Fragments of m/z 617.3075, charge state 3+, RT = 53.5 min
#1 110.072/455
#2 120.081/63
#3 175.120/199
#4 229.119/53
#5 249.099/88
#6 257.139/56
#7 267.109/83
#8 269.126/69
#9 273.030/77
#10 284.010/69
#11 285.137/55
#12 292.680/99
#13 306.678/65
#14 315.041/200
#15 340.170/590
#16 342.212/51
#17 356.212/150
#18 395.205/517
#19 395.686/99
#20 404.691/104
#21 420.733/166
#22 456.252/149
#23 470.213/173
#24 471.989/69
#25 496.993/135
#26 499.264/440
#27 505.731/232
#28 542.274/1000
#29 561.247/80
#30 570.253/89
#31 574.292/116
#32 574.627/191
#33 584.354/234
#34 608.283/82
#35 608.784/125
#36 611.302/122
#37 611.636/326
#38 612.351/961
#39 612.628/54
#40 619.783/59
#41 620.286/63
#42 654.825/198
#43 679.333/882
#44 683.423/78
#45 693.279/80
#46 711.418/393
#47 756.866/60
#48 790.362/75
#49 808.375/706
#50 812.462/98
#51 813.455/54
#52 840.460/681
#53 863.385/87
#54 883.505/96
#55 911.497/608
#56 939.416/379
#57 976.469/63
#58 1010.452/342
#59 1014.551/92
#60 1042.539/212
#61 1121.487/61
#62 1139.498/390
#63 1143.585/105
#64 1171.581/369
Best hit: ERVNIVEAMEHFGYR (0.99)
Mods: none
Theoretical neutral mass: 1848.8941 Da
Matched intensity: 91%
Precursor neutral mass: 1848.901 Da
Residues whose order the peaks leave open: R2-N4
Annotated peaks:
110.072,immonium H
120.081,immonium F
175.120,y1
229.119,int VE
249.099,int EH-H2O
257.139,int HF-CO
267.109,int EH
269.126,b2-NH3
285.137,int HF
306.678,b5 2+
340.170,y5 2+
356.212,b6 2+
395.205,y3
395.686,y6-H2O 2+
404.691,y6 2+
420.733,b7 2+
456.252,b8 2+
470.213,y7 2+
499.264,b4
505.731,y8 2+
542.274,y4
561.247,y9-H2O 2+
570.253,y9 2+
574.292,y14 3+
574.627,y14 3+ iso1
584.354,a5
611.302,p-H2O 3+
611.636,p-NH3 3+
612.351,b5
619.783,y10 2+
620.286,y10 2+ iso1
654.825,b11 2+
679.333,y5
683.423,a6
711.418,b6
756.866,b13 2+
790.362,y6-H2O
808.375,y6
812.462,a7
840.460,b7
883.505,a8
911.497,b8
939.416,y7
1010.452,y8
1042.539,b9
1121.487,y9-H2O
1139.498,y9
1143.585,a10
1171.581,b10

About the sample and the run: Source species: Homo sapiens. Digest: trypsin. The technique used to fragment the peptides was HCD.